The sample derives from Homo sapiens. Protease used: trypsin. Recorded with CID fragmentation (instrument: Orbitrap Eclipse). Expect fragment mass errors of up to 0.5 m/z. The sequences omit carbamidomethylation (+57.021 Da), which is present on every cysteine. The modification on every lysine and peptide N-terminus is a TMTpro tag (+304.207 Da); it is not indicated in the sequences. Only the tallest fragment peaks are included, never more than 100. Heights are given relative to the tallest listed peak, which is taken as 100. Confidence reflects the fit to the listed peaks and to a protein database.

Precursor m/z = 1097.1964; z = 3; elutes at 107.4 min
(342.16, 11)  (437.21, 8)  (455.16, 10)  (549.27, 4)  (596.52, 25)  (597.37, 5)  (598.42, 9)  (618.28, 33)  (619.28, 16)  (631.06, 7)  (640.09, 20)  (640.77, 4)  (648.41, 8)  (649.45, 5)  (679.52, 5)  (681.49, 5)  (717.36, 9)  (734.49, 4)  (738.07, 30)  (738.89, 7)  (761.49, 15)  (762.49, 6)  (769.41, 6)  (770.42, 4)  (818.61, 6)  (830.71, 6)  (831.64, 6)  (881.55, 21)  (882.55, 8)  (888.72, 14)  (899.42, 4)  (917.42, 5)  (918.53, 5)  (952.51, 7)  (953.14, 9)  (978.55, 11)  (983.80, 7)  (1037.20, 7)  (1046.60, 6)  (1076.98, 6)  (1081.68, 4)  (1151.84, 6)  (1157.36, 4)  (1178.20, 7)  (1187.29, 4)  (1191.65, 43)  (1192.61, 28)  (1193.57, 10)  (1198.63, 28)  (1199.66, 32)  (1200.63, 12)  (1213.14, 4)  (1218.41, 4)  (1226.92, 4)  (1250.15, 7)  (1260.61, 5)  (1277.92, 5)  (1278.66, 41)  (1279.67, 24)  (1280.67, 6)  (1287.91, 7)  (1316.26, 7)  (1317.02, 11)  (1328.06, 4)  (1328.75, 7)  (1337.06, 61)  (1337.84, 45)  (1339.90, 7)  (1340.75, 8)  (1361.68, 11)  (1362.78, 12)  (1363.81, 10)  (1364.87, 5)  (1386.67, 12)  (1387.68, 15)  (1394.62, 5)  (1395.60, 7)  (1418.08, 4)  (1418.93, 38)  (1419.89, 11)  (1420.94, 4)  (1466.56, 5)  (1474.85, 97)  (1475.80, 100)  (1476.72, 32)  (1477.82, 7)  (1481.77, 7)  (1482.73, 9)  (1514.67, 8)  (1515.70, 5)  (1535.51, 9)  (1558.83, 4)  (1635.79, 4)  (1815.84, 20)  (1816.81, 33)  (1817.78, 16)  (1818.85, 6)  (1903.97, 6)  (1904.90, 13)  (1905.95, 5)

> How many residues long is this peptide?
A total of 26 residues.

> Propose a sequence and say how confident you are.
EDVLGCNVSPVPGFQPQDESLVYLCY
Confidence: near certain, 99%
Alternative assignments: -

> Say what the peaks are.
b24++ or b11	1474.85
b22++	1337.06
b8	1191.65
b9	1278.66
y4	618.28
b11++	738.07
b8 M+1	1192.61
b8++	596.52
b9 M+1	1279.67
b9++	640.09
y15	1815.84
y4 M+1	619.28
b4	761.49
b14++	888.72
y11	1386.67
y2	342.16
b6	978.55
y3	455.16
y5	717.36
y12	1514.67
b3	648.41
y3-H2O	437.21
b15++	952.51
b19-H2O++	1178.20
b5	818.61
y8	1046.60
b15	1903.97
b4 M+1	762.49
y12 M+1	1515.70
y7	917.42
b9-H2O	1260.61
b2	549.27
b19++	1187.29

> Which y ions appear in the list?
y2, y3, y4, y5, y7, y8, y11, y12 and y15.

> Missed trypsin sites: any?
Count: 0.